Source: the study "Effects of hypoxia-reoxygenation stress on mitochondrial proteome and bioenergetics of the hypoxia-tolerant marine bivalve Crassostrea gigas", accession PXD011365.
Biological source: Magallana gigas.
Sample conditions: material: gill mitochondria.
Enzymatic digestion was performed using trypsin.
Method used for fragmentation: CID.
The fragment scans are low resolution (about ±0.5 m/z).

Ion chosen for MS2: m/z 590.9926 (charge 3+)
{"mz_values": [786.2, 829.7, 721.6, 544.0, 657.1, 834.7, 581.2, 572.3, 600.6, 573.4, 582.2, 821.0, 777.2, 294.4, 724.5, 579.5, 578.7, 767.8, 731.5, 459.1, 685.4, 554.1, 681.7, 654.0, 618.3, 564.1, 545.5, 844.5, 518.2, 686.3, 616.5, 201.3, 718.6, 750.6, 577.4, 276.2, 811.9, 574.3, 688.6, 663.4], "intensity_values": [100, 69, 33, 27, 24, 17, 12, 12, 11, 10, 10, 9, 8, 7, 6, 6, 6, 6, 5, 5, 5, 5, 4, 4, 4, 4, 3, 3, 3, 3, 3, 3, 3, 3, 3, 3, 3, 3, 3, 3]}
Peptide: ISEEIINQIDAEKIR, probability 99%
Formula: C76H131N21O27 | Monoisotopic mass: 1769.9523 Da | Mass error: +2.1 ppm | Intensity explained: 67% | Cleavages seen: 10 of 14 | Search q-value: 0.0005 | Stretches of unproven order: N7-Q8, E12-R15
Annotation: 201.3 is b_2, 459.1 is b_4, 544.0 is y_9²⁺, 545.5 is y_4, 572.3 is b_5, 600.6 is y_10²⁺, 616.5 is y_5, 657.1 is y_11²⁺, 685.4 is b_6, 721.6 is y_12²⁺, 731.5 is y_6, 786.2 is y_13²⁺, 829.7 is y_14²⁺, 844.5 is y_7